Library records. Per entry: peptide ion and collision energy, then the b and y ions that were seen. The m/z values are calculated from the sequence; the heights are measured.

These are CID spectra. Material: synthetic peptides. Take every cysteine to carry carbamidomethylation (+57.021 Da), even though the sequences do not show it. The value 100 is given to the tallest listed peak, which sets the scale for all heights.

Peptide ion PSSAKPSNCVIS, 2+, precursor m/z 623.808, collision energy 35
185.092[3] "b2",219.134[8] "y2",272.124[3] "b3"
343.161[24] "b4",385.196[2] "b8²⁺",465.211[17] "b9²⁺"
471.256[88] "b5",478.233[3] "y4",488.250[2] "y9²⁺"
514.745[99] "b10²⁺",531.766[2] "y10²⁺",568.309[2] "b6"
571.287[100] "b11²⁺",575.282[4] "y11²⁺",592.276[5] "y5"
655.341[6] "b7",769.384[8] "b8",776.361[32] "y7"
904.456[5] "y8",929.415[7] "b9",975.493[3] "y9"
1028.483[36] "b10",1062.525[7] "y10",1149.557[3] "y11"

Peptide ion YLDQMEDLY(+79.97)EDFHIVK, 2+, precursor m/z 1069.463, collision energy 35
359.265[9] "y3",392.182[11] "b3",496.324[13] "y4"
520.240[10] "b4",565.750[2] "y8²⁺",622.292[2] "y9²⁺"
643.393[36] "y5",651.281[15] "b5",679.805[3] "y10²⁺"
744.326[5] "y11²⁺",758.420[23] "y6",780.323[14] "b6"
809.847[11] "y12²⁺",873.876[22] "y13²⁺",887.462[51] "y7"
890.334[25] "b13²⁺",895.350[25] "b7",931.389[100] "y14²⁺"
946.876[39] "b14²⁺",987.931[17] "y15²⁺",996.410[26] "b15²⁺"
1008.434[27] "b8",1130.492[94] "y8",1243.576[57] "y9"
1251.464[12] "b9",1358.603[87] "y10",1380.506[7] "b10"
1487.645[36] "y11",1495.533[17] "b11",1618.686[24] "y12"
1642.602[4] "b12",1779.661[14] "b13",1861.771[3] "y14"
1892.745[14] "b14",1974.855[1] "y15",1991.813[3] "b15"

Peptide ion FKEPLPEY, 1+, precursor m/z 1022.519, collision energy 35
405.213[8] "b3",408.177[100] "y3",502.266[3] "b4"
521.261[6] "y4",615.350[77] "b5",618.313[96] "y5"
712.403[5] "b6",747.356[12] "y6",841.445[36] "b7"
875.451[3] "y7"

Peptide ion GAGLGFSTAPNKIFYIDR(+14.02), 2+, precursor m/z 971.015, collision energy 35
417.246[1] "y3",503.261[1] "b6",580.309[5] "y4"
590.293[3] "b7",625.848[1] "y10²⁺",676.372[2] "y11²⁺"
719.888[7] "y12²⁺",727.377[17] "y5",762.378[3] "b9"
793.422[10] "y13²⁺",821.933[17] "y14²⁺",840.461[11] "y6"
876.951[2] "b17²⁺",878.475[6] "y15²⁺",906.986[20] "y16²⁺"
942.504[5] "y17²⁺",1082.599[4] "y8",1101.569[1] "b12"
1179.652[100] "y9",1214.653[7] "b13",1250.689[33] "y10"
1351.737[22] "y11",1361.721[5] "b14",1438.769[25] "y12"
1524.785[2] "b15",1585.837[3] "y13",1637.869[2] "b16"
1642.859[7] "y14",1752.896[16] "b17"

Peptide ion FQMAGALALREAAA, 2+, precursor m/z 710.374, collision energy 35
276.134[2] "b2",361.172[2] "y4",471.772[1] "y10²⁺"
478.212[2] "b4",507.291[1] "y11²⁺",517.273[13] "y5"
530.292[5] "b10²⁺",535.233[2] "b5",572.811[3] "y12²⁺"
594.813[27] "b11²⁺",606.270[6] "b6",630.357[63] "y6"
636.840[5] "y13²⁺",665.850[100] "b13²⁺",701.394[34] "y7"
719.354[3] "b7",790.392[9] "b8",814.478[7] "y8"
885.515[3] "y9",903.476[10] "b9",942.537[7] "y10"
1059.577[9] "b10",1188.619[4] "b11",1259.656[6] "b12"

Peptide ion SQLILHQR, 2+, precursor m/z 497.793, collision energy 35
175.119[19] "y1",216.098[8] "b2",277.164[2] "y4²⁺"
303.178[21] "y2",329.182[25] "b3",333.706[9] "y5²⁺"
346.708[1] "b6²⁺",390.248[23] "y6²⁺",410.737[4] "b7²⁺"
440.236[70] "y3",442.266[23] "b4",454.277[3] "y7²⁺"
553.320[100] "y4",555.350[10] "b5",666.405[59] "y5"
692.409[13] "b6",779.489[8] "y6",820.468[8] "b7"

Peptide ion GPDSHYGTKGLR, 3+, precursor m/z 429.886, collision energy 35
155.081[5] "b2",270.108[6] "b3",316.198[2] "y6²⁺"
345.224[11] "y3",357.140[1] "b4",466.259[18] "y8²⁺"
472.217[1] "b9²⁺",473.319[3] "y4",494.199[2] "b5"
500.728[3] "b10²⁺",509.775[47] "y9²⁺",567.289[100] "y10²⁺"
615.815[2] "y11²⁺",631.389[4] "y6",657.263[1] "b6"
794.452[4] "y7",815.332[1] "b8"

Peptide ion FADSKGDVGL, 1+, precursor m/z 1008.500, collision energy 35
334.140[1] "b3",403.219[2] "y4",421.172[6] "b4"
549.267[9] "b5",588.335[9] "y6",606.288[7] "b6"
675.367[29] "y7",721.315[31] "b7",790.394[11] "y8"
820.384[100] "b8",877.405[17] "b9"